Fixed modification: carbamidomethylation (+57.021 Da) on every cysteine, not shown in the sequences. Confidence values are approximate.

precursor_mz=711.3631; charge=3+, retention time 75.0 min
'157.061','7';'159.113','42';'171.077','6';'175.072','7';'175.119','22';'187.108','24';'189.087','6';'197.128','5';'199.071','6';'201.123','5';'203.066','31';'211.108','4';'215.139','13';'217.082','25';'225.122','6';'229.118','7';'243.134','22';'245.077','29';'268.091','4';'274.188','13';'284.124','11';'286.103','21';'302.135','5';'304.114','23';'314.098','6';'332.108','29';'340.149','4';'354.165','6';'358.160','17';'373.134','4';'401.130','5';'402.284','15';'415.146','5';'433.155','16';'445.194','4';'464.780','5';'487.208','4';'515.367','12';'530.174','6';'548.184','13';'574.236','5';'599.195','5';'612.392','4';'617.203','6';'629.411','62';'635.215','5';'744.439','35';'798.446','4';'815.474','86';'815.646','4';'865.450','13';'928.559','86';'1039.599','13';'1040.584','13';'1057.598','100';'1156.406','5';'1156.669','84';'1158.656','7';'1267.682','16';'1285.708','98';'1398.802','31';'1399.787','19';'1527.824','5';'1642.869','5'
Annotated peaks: nothing assigned
Proposed peptide: unknown

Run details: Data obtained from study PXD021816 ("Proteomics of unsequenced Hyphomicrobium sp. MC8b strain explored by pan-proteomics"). The sample was taken from Hyphomicrobium sp. MC8b. Sample details: strain: MC8b; material: cells; medium: mineral minimal medium; time: exponential phase; genome: PRJEB40967. The proteins underwent trypsin digestion. Instrument used: Q Exactive HF.